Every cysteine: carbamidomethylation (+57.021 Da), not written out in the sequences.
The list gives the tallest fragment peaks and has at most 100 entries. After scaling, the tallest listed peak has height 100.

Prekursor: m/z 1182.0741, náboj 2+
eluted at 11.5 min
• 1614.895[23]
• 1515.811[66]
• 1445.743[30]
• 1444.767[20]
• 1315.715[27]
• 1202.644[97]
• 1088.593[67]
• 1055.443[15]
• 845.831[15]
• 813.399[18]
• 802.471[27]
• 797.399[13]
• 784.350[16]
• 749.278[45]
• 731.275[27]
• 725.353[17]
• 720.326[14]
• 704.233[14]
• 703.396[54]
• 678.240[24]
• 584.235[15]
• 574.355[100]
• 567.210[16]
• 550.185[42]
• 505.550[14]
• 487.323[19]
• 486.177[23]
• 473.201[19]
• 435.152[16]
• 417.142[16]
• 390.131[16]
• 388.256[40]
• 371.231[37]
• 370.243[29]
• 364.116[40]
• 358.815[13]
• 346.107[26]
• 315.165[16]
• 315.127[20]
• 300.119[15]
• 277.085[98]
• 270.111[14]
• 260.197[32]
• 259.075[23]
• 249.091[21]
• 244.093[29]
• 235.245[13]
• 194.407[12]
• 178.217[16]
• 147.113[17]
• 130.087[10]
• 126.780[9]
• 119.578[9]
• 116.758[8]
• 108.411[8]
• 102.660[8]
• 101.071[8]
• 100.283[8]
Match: M[Oxidation]ESADQAVAELNGTQVESVQLK [99%]
Precursor mass error: +0.6 ppm; Bond coverage: 18 of 21; Measured neutral mass: 2362.134 Da
Peak assignments: 101.071 (imm. Q) | 130.087 (y1-NH3) | 147.113 (y1) | 244.093 (internal-DQ) | 249.091 (a2) | 259.075 (b2-H2O) | 260.197 (y2) | 277.085 (b2) | 300.119 (b3-CH4SO) | 315.165 (internal-SVQ) | 346.107 (b3-H2O) | 364.116 (b3) | 370.243 (y3-H2O) | 371.231 (y3-NH3) | 388.256 (y3) | 417.142 (b4-H2O) | 435.152 (b4) | 487.323 (y4) | 550.185 (b5) | 574.355 (y5) | 678.240 (b6) | 703.396 (y6) | 731.275 (b7-H2O) | 749.278 (b7) | 784.350 (b8-CH4SO) | 802.471 (y7) | 1088.593 (y10) | 1202.644 (y11) | 1315.715 (y12) | 1444.767 (y13) | 1515.811 (y14)

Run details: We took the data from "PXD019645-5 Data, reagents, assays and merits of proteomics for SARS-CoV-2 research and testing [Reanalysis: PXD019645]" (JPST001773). Proteins were cut into peptides with trypsin. For these measurements the instrument was Orbitrap Fusion Lumos.